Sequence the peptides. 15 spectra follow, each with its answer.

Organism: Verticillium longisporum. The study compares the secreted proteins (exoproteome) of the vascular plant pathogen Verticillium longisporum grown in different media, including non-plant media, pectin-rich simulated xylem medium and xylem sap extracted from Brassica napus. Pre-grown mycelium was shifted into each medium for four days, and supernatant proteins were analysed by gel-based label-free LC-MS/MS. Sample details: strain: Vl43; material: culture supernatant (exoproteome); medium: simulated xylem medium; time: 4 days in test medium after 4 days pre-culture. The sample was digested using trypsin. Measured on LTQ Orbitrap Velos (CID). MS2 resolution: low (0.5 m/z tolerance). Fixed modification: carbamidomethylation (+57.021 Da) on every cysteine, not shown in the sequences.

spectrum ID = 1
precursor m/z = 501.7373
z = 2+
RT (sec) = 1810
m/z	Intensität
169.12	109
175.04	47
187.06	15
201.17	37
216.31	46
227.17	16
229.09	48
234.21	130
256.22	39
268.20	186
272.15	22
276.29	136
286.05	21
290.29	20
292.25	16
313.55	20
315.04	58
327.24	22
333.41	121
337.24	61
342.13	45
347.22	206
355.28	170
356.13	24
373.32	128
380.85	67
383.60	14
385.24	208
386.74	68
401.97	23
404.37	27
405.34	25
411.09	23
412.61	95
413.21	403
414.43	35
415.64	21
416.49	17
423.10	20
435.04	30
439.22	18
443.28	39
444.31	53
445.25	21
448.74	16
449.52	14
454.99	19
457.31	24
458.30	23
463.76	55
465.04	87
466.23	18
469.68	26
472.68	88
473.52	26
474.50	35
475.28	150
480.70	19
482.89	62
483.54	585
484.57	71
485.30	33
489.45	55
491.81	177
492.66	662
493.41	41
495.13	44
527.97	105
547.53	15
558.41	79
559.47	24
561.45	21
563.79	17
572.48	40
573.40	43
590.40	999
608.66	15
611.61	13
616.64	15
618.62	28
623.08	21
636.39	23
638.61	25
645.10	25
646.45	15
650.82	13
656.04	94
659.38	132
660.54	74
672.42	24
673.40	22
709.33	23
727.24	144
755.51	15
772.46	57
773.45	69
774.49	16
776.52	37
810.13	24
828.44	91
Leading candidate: (pyro)-QMGIDQATR
Assignment confidence: 0.95
Ion assignments: 175.04 -> y1 | 276.29 -> y2 | 347.22 -> y3 | 475.28 -> y4 | 590.40 -> y5 | 413.21 -> b4 | 656.04 -> b6 | 727.24 -> b7 | 828.44 -> b8 | 457.31 -> y4-18 | 709.33 -> b7-18 | 272.15 -> a3 | 385.24 -> a4 | 492.66 -> p-18^2

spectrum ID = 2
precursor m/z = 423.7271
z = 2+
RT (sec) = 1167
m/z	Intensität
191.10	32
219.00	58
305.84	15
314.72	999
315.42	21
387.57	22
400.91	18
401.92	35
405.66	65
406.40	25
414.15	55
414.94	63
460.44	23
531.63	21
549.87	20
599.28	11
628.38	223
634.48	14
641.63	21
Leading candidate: AFPASTPR
Assignment confidence: 0.90
Ion assignments: 460.44 -> y4 | 531.63 -> y5 | 628.38 -> y6 | 314.72 -> y6^2 | 387.57 -> b4 | 191.10 -> a2 | 414.94 -> p-18^2

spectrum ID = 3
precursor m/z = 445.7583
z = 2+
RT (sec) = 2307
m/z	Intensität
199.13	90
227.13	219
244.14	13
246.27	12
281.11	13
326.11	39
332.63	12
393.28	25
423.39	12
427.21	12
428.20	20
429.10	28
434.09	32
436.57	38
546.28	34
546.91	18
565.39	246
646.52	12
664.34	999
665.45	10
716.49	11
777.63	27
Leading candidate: LLVDGFAR
Assignment confidence: 0.99
Ion assignments: 393.28 -> y3 | 565.39 -> y5 | 664.34 -> y6 | 777.63 -> y7 | 227.13 -> b2 | 326.11 -> b3 | 716.49 -> b7 | 199.13 -> a2 | 665.45 -> y6 M+1

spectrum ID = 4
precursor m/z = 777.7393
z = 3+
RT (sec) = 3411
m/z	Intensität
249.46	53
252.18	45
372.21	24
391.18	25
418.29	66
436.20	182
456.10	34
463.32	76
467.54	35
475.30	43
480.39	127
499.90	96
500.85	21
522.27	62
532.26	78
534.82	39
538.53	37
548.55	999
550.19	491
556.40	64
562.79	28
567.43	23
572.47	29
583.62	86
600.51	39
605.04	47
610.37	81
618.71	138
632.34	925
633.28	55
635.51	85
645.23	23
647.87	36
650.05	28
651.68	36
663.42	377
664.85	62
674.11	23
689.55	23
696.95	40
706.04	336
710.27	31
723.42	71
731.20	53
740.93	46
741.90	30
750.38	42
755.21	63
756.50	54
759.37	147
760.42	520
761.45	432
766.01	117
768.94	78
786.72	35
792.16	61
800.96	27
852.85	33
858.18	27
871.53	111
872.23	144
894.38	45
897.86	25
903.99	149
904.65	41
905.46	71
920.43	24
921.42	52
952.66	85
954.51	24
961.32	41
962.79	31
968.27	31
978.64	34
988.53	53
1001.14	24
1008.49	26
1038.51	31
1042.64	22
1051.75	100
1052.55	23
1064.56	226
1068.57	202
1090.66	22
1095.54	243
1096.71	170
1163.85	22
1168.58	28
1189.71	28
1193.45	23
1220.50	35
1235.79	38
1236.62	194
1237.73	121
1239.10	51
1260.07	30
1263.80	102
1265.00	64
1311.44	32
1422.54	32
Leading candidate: VFTGNAPAYFPAPPAVLLDGEGK
Assignment confidence: 0.90
Ion assignments: 499.90 -> y10^2 | 1095.54 -> y11 | 548.55 -> y11^2 | 1263.80 -> y13 | 632.34 -> y13^2 | 706.04 -> y14^2 | 871.53 -> y17^2 | 921.42 -> b9 | 1068.57 -> b10 | 583.62 -> b11^2 | 1236.62 -> b12 | 618.71 -> b12^2 | 1064.56 -> b21^2 | 372.21 -> y4-18 | 1096.71 -> y11 M+1 | 1237.73 -> b12 M+1

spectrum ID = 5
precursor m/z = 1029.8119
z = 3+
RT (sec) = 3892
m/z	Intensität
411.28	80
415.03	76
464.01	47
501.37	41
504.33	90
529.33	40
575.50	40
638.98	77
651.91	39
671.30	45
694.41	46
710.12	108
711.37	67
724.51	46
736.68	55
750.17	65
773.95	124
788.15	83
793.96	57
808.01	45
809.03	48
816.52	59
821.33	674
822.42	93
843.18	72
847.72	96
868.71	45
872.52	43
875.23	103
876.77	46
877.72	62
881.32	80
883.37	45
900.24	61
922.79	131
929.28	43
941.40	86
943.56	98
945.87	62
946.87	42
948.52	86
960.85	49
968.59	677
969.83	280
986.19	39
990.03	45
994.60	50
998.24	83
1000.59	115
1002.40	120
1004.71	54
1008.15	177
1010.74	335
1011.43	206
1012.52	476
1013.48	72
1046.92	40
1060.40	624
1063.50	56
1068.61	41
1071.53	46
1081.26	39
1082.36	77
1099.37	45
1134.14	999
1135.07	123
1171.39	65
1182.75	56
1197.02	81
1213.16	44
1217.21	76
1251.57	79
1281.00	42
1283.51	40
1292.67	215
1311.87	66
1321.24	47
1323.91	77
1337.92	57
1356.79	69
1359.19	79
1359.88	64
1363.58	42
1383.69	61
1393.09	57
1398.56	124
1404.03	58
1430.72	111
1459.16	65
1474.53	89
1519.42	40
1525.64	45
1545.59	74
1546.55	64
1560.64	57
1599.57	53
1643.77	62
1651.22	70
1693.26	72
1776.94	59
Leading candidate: AAGLFDAFNYM(ox)GEAAAFQEVFPGYGAASAK
Assignment confidence: 0.90
Ion assignments: 504.33 -> y6 | 724.51 -> y8 | 821.33 -> y9 | 968.59 -> y10 | 1474.53 -> b14 | 1545.59 -> b15 | 809.03 -> b16^2 | 1010.74 -> b19^2 | 1060.40 -> b20^2 | 1134.14 -> b21^2 | 1292.67 -> b24^2 | 1321.24 -> b25^2 | 1356.79 -> b26^2 | 1000.59 -> y20-18^2 | 1002.40 -> b19-18^2 or b19-17^2 | 822.42 -> y9 M+1 | 1546.55 -> b15 M+1

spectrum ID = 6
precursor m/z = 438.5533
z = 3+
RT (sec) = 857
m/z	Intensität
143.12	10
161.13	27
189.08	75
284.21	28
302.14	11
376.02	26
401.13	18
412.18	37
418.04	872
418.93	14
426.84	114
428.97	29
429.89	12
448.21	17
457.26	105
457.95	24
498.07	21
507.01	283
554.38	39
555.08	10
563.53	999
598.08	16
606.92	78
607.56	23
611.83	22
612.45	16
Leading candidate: TSLVGHSENNGAK
Assignment confidence: 0.90
Ion assignments: 428.97 -> y8^2 | 457.26 -> y9^2 | 507.01 -> y10^2 | 563.53 -> y11^2 | 376.02 -> y11^3 | 606.92 -> y12^2 | 189.08 -> b2 | 554.38 -> y11-18^2 | 284.21 -> b3-18 | 161.13 -> a2

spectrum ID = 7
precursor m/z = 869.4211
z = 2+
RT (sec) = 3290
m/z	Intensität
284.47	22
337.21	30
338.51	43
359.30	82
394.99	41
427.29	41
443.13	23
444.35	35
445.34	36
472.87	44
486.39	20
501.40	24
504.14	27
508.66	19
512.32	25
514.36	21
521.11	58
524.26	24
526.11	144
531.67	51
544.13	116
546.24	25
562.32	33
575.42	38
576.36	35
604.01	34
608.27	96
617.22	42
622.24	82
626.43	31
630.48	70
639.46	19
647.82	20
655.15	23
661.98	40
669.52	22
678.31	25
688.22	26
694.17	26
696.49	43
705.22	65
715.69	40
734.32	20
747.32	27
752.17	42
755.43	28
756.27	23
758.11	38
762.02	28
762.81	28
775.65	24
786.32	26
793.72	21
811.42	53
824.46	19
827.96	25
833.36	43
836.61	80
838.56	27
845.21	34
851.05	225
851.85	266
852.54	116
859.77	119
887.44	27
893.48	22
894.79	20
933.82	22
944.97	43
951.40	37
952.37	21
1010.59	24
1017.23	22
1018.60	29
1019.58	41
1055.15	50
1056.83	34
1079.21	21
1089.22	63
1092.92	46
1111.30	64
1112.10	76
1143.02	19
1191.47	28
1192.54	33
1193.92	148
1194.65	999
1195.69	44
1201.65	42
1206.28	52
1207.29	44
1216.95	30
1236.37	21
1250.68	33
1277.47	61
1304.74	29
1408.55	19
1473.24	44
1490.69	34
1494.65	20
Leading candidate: TLDDVPDINFSSWTK
Assignment confidence: 0.99
Ion assignments: 521.11 -> y4 | 608.27 -> y5 | 755.43 -> y6 | 1194.65 -> y10 | 544.13 -> b5 | 1490.69 -> b13 | 504.14 -> y4-17 | 526.11 -> b5-18 | 1195.69 -> y10 M+1

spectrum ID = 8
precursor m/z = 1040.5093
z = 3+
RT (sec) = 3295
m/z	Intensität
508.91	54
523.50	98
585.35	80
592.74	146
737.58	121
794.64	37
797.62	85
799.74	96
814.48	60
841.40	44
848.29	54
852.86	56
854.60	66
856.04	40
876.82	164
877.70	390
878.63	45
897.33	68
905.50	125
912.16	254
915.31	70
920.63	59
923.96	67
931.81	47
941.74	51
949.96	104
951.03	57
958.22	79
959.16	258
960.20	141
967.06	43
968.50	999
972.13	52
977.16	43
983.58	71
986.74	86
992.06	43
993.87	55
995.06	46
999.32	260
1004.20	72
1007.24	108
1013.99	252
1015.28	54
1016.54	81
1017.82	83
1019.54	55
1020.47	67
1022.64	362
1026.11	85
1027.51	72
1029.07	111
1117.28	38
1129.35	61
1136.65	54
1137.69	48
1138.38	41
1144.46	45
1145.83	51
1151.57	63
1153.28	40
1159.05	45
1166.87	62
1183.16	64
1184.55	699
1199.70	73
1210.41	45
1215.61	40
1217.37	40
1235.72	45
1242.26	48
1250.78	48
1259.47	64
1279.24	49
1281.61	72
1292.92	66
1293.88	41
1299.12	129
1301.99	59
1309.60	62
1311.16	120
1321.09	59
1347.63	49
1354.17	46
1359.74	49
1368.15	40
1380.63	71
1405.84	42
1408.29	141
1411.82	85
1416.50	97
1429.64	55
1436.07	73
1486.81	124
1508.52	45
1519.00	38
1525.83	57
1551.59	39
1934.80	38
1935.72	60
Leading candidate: VALTNPSANDYYVWNNLPTTAQYYVNK
Assignment confidence: 0.90
Ion assignments: 523.50 -> y4 | 814.48 -> y6 | 986.74 -> y8 | 1184.55 -> y10 | 592.74 -> y10^2 | 1411.82 -> y12 | 1525.83 -> y13 | 1311.16 -> y22^2 | 983.58 -> b10 | 1309.60 -> b12 | 912.16 -> b16^2 | 968.50 -> b17^2 | 1299.12 -> b23^2 | 737.58 -> b8-17

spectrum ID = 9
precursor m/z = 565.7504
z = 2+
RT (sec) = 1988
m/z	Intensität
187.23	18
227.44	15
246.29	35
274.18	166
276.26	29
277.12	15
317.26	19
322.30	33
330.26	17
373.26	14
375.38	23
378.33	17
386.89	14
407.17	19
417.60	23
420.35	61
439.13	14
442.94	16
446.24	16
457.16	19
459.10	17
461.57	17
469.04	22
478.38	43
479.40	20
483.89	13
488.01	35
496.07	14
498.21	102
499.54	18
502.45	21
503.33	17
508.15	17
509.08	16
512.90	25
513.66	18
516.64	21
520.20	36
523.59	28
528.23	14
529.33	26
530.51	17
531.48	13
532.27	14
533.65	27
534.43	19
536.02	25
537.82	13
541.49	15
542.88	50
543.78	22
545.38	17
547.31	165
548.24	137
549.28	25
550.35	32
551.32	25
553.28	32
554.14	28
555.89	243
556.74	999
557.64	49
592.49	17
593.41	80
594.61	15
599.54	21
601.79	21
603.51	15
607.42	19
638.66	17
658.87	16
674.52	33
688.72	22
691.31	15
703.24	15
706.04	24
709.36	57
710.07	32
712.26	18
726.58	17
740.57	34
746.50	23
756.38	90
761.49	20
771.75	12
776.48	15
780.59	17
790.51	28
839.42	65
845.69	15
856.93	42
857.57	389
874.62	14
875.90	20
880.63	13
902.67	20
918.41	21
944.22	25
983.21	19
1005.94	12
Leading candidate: SWTYDAMTR
Assignment confidence: 0.95
Ion assignments: 276.26 -> y2 | 478.38 -> y4 | 593.41 -> y5 | 756.38 -> y6 | 857.57 -> y7 | 274.18 -> b2 | 375.38 -> b3 | 839.42 -> y7-18 | 520.20 -> b4-18 | 246.29 -> a2 | 556.74 -> p-18^2 | 594.61 -> y5 M+1

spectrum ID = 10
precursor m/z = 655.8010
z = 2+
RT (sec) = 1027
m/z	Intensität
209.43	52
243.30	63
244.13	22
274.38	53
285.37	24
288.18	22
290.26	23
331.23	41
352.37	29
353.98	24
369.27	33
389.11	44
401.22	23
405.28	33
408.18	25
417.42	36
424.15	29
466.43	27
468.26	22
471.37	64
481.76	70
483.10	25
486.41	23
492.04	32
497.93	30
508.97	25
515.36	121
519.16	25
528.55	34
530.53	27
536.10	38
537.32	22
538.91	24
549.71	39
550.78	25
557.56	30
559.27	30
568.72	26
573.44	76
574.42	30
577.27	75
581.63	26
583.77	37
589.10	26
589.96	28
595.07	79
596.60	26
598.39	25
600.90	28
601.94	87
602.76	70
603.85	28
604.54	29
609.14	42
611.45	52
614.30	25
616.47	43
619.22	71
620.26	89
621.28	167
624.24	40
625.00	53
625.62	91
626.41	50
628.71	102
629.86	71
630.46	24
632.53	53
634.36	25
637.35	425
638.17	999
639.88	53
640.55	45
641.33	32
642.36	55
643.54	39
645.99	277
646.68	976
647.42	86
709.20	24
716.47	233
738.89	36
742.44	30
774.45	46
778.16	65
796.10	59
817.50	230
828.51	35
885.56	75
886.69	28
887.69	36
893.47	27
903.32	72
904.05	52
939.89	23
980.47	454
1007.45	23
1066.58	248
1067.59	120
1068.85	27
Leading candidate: SSGVYTGGSPGADR
Assignment confidence: 0.99
Ion assignments: 290.26 -> y2 | 515.36 -> y5 | 716.47 -> y8 | 817.50 -> y9 | 980.47 -> y10 | 331.23 -> b4 | 893.47 -> b10 | 577.27 -> b6-18 | 634.36 -> b7-18 | 646.68 -> p-18^2

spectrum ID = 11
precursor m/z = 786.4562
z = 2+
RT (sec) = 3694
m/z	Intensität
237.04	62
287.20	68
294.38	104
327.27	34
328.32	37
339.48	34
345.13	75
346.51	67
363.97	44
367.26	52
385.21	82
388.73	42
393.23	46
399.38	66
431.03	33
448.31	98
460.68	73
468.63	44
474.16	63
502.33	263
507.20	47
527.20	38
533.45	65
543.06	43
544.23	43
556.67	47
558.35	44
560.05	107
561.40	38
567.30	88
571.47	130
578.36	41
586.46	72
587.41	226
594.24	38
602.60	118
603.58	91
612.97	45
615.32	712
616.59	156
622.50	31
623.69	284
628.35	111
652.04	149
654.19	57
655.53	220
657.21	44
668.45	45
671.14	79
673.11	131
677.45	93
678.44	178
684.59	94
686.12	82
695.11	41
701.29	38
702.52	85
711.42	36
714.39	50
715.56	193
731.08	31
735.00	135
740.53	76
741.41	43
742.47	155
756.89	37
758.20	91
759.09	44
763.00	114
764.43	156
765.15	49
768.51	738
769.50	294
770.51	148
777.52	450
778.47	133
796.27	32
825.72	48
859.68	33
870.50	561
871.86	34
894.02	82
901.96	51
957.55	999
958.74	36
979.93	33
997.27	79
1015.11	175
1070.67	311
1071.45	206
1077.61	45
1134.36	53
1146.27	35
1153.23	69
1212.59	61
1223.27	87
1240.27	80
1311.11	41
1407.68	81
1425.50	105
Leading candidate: AFLGLLSPAELEALK
Assignment confidence: 0.99
Ion assignments: 870.50 -> y8 | 957.55 -> y9 | 1070.67 -> y10 | 677.45 -> y13^2 | 502.33 -> b5 | 615.32 -> b6 | 587.41 -> a6 | 702.52 -> b7 or y6 | 777.52 -> p-18^2 | 958.74 -> y9 M+1

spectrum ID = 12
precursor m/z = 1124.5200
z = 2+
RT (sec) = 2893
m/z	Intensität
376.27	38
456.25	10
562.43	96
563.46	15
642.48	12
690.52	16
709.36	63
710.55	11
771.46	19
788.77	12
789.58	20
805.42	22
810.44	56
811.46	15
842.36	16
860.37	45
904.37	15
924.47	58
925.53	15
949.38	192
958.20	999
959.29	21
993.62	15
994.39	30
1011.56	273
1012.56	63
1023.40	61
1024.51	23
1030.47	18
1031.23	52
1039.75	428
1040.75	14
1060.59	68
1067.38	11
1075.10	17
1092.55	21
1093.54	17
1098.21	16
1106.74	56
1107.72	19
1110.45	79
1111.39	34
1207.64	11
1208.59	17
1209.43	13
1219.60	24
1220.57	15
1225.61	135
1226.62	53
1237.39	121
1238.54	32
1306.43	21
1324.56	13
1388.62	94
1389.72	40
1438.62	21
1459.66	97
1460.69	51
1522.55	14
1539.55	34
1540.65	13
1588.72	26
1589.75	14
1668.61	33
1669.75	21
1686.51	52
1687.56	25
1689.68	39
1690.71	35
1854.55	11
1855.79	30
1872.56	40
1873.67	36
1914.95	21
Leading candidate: VAYPQTEAYDVSNTFWSNR
Assignment confidence: 0.99
Ion assignments: 376.27 -> y3 | 562.43 -> y4 | 709.36 -> y5 | 810.44 -> y6 | 924.47 -> y7 | 1011.56 -> y8 | 1225.61 -> y10 | 1388.62 -> y11 | 1459.66 -> y12 | 1588.72 -> y13 | 1689.68 -> y14 | 1914.95 -> y16 | 958.20 -> y16^2 | 1039.75 -> y17^2 | 860.37 -> b8 | 1023.40 -> b9 | 1237.39 -> b11 | 1324.56 -> b12 | 1438.62 -> b13 | 1539.55 -> b14 | 994.39 -> y8-17 | 1092.55 -> y9-18 | 1219.60 -> b11-18 | 1306.43 -> b12-18 | 1668.61 -> b15-18 | 1855.79 -> b16-17 | 949.38 -> y16-18^2 or y16-17^2 | 563.46 -> y4 M+1 | 710.55 -> y5 M+1 | 811.46 -> y6 M+1 | 925.53 -> y7 M+1 | 1012.56 -> y8 M+1 | 1024.51 -> b9 M+1 | 1226.62 -> y10 M+1 | 1238.54 -> b11 M+1 | 1389.72 -> y11 M+1 | 1460.69 -> y12 M+1 | 1540.65 -> b14 M+1 | 1589.75 -> y13 M+1 | 1690.71 -> y14 M+1

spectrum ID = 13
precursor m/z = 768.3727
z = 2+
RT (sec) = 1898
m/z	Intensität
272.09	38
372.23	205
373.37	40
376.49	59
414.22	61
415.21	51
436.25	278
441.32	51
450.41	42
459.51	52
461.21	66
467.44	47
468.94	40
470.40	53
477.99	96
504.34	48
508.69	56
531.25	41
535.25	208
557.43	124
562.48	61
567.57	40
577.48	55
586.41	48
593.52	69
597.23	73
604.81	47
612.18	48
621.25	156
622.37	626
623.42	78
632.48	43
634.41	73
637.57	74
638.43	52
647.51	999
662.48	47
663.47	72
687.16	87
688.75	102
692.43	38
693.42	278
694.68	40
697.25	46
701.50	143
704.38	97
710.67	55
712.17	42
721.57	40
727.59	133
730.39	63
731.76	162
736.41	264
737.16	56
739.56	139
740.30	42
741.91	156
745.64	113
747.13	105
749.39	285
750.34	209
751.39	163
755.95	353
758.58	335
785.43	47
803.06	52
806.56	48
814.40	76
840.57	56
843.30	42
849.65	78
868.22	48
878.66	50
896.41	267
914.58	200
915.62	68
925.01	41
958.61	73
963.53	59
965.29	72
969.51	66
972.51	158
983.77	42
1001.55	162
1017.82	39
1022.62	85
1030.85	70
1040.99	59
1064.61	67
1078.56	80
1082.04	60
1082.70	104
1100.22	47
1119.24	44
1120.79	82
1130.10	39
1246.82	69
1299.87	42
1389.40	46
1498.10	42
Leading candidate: ELPSSSELASVNM(ox)R
Assignment confidence: 0.99
Ion assignments: 436.25 -> y3 | 535.25 -> y4 | 622.37 -> y5 | 693.42 -> y6 | 806.56 -> y7 | 1022.62 -> y9 | 647.51 -> y12^2 | 730.39 -> b7 | 914.58 -> b9 | 1001.55 -> b10 | 896.41 -> b9-18 | 623.42 -> y5 M+1 | 915.62 -> b9 M+1

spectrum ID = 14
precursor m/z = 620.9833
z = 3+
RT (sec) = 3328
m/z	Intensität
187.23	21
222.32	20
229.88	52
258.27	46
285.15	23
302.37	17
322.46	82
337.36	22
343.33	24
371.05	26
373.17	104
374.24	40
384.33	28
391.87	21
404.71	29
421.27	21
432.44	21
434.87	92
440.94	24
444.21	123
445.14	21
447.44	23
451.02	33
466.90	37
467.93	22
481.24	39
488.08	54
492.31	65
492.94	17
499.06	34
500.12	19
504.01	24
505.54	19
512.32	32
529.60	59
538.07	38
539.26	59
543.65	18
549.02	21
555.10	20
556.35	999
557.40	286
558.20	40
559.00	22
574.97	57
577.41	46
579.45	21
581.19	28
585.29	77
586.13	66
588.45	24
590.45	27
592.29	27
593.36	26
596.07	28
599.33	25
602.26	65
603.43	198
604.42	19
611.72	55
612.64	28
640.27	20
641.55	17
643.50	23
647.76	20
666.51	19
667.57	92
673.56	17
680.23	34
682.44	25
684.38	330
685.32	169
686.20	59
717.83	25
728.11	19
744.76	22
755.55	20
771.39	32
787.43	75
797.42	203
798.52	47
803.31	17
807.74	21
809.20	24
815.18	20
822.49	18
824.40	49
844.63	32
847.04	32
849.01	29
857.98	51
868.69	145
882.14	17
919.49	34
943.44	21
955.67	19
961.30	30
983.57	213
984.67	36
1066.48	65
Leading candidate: DVCEDAISALGSGNVLIK
Assignment confidence: 0.90
Ion assignments: 373.17 -> y3 | 322.46 -> y6^2 | 787.43 -> y8 | 504.01 -> b4 | 961.30 -> b9

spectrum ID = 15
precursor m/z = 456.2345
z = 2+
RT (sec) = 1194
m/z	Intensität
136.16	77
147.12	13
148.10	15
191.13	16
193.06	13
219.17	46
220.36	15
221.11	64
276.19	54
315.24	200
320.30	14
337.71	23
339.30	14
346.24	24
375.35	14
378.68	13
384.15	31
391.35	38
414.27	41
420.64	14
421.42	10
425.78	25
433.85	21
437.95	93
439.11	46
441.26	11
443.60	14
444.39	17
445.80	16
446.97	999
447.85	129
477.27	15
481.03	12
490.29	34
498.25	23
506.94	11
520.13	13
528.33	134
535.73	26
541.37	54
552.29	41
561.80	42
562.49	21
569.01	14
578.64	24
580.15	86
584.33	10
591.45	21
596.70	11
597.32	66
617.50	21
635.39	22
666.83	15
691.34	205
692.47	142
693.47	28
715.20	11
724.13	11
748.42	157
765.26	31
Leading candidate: YGYNVPAK
Assignment confidence: 0.99
Ion assignments: 315.24 -> y3 | 414.27 -> y4 | 528.33 -> y5 | 691.34 -> y6 | 346.24 -> y6^2 | 748.42 -> y7 | 221.11 -> b2 | 384.15 -> b3 | 498.25 -> b4 | 597.32 -> b5 | 765.26 -> b7 | 580.15 -> b5-17 | 446.97 -> p-18^2